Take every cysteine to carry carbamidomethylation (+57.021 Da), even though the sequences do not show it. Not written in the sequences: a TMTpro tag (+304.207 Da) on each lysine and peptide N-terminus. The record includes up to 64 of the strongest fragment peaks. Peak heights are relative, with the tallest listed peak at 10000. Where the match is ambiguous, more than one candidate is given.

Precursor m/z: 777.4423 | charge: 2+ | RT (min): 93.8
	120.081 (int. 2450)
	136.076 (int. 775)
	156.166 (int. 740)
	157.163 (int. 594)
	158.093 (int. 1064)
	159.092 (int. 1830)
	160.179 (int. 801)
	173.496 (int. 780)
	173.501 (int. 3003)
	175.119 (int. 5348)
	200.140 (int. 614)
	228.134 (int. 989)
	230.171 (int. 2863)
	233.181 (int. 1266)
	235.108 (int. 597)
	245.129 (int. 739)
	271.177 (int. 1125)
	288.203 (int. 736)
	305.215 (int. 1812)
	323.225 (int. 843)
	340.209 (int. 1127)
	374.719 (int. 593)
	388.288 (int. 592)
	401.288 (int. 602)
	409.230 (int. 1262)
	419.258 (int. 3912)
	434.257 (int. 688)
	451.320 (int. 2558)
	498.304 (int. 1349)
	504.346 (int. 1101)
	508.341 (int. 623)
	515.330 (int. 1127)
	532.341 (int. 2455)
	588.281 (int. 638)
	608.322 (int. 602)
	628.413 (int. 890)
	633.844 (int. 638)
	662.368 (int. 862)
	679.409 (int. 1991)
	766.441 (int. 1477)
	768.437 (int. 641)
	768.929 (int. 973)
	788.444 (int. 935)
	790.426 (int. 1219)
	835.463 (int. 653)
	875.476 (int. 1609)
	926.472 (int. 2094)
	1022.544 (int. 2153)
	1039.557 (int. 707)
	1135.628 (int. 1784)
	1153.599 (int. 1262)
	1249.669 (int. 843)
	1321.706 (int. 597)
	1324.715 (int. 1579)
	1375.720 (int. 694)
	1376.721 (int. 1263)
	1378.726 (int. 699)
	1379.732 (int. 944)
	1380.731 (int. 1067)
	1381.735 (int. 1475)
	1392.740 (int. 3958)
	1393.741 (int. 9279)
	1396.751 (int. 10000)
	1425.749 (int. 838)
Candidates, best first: {"NLFSCINLLR": "99%"}
Modifications: only the fixed ones | Elemental formula: C63[13C]7H117N17[15N]2O18S | Calculated monoisotopic mass: 1552.8720 Da | Intensity explained: 39% | Bonds covered: 9 of 9 | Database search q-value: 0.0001 | Order not shown by the fragments: none
Labelled peaks:
ion	m/z
F immonium	120.081
y1-NH3	158.093
y1	175.119
y2-NH3	271.177
y2	288.203
intact tag	305.215
y3	401.288
b1	419.258
y4-NH3	498.304
a2	504.346
y4	515.330
b2	532.341
y5	628.413
b3	679.409
b4	766.441
precursor-H2O²⁺	768.437
precursor-NH3²⁺	768.929
y6	788.444
y7	875.476
b5	926.472
y8	1022.544
b6	1039.557
y9	1135.628
b7	1153.599

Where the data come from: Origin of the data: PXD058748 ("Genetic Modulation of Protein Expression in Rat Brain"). Origin (species): Rattus norvegicus. Experimental condition: material: whole brain. The protease used was trypsin. Fragmentation was carried out by HCD, with Orbitrap Fusion as the instrument.